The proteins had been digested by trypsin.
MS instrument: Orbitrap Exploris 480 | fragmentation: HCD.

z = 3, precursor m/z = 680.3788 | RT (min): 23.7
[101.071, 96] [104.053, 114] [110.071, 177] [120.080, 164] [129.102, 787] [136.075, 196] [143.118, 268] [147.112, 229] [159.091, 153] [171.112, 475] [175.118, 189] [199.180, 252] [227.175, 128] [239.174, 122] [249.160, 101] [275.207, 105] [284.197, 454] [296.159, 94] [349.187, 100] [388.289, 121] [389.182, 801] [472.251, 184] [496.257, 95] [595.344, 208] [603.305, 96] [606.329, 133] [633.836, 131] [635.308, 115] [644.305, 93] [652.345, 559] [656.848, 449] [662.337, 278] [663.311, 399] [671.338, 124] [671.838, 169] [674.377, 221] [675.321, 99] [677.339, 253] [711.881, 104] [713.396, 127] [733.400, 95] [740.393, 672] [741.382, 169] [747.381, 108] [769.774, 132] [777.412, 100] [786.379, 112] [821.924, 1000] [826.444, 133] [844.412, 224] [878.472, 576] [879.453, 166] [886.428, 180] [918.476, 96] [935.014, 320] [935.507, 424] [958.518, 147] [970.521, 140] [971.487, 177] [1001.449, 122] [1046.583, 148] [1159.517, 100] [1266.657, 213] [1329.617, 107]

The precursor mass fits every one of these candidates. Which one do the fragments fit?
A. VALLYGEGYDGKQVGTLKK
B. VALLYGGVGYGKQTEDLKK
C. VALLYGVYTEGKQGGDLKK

VALLYGGVGYGKQTEDLKK, candidate B. Matched b and y ion counts: 13 for A, 15 for B and 12 for C.

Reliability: 99%
Peak labels:
mz,ion
147.112,y1+ +K
275.207,y2+ +K
388.289,y3+ +L
733.400,y6+ +TED
1046.583,y9+ +GKQ
1266.657,y11+ +GY
633.836,y11++
711.881,y13++ +GV
740.393,y14++ +G
821.924,y15++ +Y
878.472,y16++ +L
935.014,y17++ +L
970.521,y18++ +A
171.112,b2+ +VA
284.197,b3+ +L
129.102,y1-H2O+
143.118,a2+
349.187,int. YGK
101.071,immonium Q
136.075,immonium Y